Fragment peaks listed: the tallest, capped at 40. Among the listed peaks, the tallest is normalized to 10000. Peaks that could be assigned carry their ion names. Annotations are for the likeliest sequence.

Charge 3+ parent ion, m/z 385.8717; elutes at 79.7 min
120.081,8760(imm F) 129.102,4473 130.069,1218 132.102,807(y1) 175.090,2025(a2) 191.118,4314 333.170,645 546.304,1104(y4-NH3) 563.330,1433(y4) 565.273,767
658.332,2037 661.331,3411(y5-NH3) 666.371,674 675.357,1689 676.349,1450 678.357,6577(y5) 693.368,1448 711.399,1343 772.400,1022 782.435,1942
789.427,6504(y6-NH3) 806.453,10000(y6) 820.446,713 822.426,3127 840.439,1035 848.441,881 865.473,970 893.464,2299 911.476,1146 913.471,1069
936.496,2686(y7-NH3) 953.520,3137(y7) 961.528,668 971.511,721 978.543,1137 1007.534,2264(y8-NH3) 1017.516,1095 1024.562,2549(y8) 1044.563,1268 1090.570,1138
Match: MAFKDRFQL
Certainty: near certain, 99%
Modifications: none | Molecular formula: C53H82N14O13S | Calculated mass: 1154.5906 Da | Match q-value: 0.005 | Source protein: Dihydropyrimidinase-related protein 2 (DPYSL2, Q16555) | Neutral mass: 1154.593 Da

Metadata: Sample species: Homo sapiens. The sample: material: primary tumor tissue (rectum); clinical group: rectum adenocarcinoma; extract: HLA class I peptides (W6/32 immunoprecipitation). The spectra come from peptides that were not subjected to protease digestion. Analysis was carried out on Orbitrap Ascend.